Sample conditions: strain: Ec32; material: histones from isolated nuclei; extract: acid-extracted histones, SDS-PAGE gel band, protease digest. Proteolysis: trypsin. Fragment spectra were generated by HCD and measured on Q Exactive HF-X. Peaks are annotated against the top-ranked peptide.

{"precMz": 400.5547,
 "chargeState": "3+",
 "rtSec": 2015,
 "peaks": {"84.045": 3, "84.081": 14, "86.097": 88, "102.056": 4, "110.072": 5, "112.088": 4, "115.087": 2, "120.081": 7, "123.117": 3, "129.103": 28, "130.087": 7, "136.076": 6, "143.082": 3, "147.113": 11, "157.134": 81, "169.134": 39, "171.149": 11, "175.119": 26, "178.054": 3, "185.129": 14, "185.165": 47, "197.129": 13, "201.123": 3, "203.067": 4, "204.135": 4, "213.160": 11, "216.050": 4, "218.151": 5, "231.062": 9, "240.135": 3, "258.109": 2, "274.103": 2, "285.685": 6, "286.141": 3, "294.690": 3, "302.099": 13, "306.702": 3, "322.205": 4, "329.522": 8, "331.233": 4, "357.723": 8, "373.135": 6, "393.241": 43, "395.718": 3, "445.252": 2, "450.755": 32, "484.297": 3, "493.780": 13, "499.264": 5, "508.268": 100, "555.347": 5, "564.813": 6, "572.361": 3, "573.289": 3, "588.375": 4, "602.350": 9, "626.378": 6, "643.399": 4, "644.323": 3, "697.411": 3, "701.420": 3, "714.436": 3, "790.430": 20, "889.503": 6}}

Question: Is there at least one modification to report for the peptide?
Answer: The answer is no.

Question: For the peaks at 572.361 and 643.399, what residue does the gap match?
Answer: With a residue mass of 71.037, alanine (A) matches the gap of 71.038.

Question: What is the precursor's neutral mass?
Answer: Neutral mass = 3 × (m/z − 1.00728) = 1198.642 Da.

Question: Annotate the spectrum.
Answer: 86.097 = Imm-L/I, 112.088 = Imm-R-NH3, 115.087 = internal AA-CO, 143.082 = internal AA, 157.134 = a2, 175.119 = y1, 185.129 = b2, 203.067 = internal DD-CO, 231.062 = internal DD, 258.109 = internal DAA, 302.099 = internal DDA, 322.205 = y6^2, 357.723 = y7^2, 373.135 = internal DDAA, 393.241 = y8^2, 450.755 = y9^2, 484.297 = y4-NH3, 499.264 = y10-H2O^2, 508.268 = y10^2, 564.813 = y11^2, 572.361 = y5, 626.378 = y6-NH3, 643.399 = y6, 697.411 = y7-NH3, 714.436 = y7

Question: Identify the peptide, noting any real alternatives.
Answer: AIDDAAAAAVRR, 0.99
Likely co-fragmented peptide: LVPVSDEKLAK [z=3] - 147.113 = y1, 213.160 = b2, 218.151 = y2, 331.233 = y3, 588.375 = y5, 790.430 = y7, 889.503 = y8